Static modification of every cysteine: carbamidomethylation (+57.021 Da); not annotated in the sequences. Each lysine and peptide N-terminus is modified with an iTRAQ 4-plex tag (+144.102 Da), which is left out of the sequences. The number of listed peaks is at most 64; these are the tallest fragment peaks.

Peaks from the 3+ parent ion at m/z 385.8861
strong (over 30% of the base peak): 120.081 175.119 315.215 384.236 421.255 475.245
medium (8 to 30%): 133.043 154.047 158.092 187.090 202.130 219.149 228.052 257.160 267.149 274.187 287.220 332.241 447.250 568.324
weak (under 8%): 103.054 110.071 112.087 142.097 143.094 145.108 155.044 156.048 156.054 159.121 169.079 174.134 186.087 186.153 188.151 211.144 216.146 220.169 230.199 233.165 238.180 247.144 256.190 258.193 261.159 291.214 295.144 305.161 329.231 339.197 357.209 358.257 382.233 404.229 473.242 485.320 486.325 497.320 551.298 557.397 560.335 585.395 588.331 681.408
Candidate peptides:
1. GLCLFFVR [99%]
Formula: C52[13C]3H86N13[15N]O11S | Calculated monoisotopic mass: 1154.6392 Da | Mass error: -2.4 ppm | Bond coverage: 7 of 7 | Organism: Mus musculus
Marked peaks: immonium R-NH3 = 112.087, immonium F = 120.081, immonium C(cam) = 133.043, cleaved tag = 145.108, y1-NH3 = 158.092, a1 = 174.134, y1 = 175.119, b1 = 202.130, int FV-CO = 219.149, int LF-CO = 233.165, int FV = 247.144, y2-NH3 = 257.160, int LF = 261.159, int FF-CO = 267.149, y2 = 274.187, a2 = 287.220, int FF = 295.144, b2 = 315.215, y3-NH3 = 404.229, y3 = 421.255, a3 = 447.250, b3 = 475.245, y4-NH3 = 551.298, a4 = 560.335, y4 = 568.324, b4 = 588.331, y5 = 681.408

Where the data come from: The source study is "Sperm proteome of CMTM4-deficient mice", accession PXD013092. The specimen is from Mus musculus. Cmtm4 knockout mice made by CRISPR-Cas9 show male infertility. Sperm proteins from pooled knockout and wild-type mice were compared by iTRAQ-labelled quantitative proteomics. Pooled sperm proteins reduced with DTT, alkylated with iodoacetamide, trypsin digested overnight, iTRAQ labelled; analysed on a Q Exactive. Recorded for this sample: material: sperm; itraq mix: Cmtm4 knockout and wild type. Protease used: trypsin. The peptides were measured on Q Exactive.